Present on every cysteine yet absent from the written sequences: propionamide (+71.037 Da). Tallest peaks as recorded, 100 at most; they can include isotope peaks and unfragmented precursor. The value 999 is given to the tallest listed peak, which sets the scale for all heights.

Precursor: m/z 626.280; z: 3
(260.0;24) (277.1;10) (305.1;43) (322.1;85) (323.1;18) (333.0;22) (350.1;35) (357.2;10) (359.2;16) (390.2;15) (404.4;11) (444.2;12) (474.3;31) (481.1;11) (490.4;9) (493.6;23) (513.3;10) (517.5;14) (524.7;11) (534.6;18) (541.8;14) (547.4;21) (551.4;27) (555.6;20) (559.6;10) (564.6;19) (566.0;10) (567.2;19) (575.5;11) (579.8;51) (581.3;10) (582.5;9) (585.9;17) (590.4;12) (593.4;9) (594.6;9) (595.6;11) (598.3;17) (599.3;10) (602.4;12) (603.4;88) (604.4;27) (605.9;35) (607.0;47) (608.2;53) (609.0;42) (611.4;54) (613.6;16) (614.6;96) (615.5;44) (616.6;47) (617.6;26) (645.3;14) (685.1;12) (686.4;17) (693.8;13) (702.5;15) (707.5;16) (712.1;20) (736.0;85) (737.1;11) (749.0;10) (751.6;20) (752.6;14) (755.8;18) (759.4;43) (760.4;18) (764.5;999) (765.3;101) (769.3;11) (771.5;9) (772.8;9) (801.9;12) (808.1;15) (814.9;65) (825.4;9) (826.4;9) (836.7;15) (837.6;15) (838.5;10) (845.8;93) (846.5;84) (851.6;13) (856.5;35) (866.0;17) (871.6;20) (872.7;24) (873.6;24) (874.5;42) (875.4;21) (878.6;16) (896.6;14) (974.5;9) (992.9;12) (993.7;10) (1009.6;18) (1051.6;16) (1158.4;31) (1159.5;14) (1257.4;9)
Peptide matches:
1) WYGGCEHVDGVEDLAR (0.99)
PTMs: only the fixed ones
Molecular formula: C81H117N23O27S
Matched intensity: 48%
Bond coverage: 7 of 15
Explained peaks:
  322.1 a2
  350.1 b2
  474.3 y4
  603.4 y5
  604.4 y5 M+1
  611.4 y11-H2O++
  736.0 y13++
  759.4 y7
  760.4 y7 M+1
  764.5 y14++
  845.8 y15++
  856.5 y8-H2O
  874.5 y8
  875.4 y8 M+1

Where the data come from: The digestion used trypsin. How were the spectra acquired? On LTQ Orbitrap Velos, using CID. MS2 resolution: low (0.5 m/z tolerance).